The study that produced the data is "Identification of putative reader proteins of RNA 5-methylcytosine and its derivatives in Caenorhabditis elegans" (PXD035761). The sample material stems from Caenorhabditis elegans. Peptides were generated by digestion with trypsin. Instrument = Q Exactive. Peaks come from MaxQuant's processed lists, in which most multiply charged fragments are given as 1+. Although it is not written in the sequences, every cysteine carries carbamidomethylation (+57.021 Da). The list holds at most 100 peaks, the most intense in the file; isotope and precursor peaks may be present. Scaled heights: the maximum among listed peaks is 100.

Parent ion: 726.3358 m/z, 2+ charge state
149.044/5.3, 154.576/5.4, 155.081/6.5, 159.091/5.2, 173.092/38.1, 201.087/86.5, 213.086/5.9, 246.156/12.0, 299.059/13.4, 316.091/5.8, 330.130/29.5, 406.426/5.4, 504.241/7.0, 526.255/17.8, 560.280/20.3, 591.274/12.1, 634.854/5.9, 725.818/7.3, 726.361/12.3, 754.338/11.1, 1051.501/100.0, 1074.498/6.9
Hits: {"AEEAPSLYSGNADK": "90%"}
Modifications: none
Calculated monoisotopic mass: 1450.6576 Da
Mass error: -0.4 ppm
Share of listed intensity explained: 72%
Bond coverage: 6 of 13
Protein: General transcription and DNA repair factor IIH helicase/translocase subunit XPB (xpb-1, Q95PZ4)
Residues: 17-30
Taxon: Caenorhabditis elegans
Explained peaks:
  1051.50 y10
  201.09 b2
  173.09 a2
  330.13 b3
  526.26 y10(2+)
  591.27 y6
  754.34 y7
  504.24 y5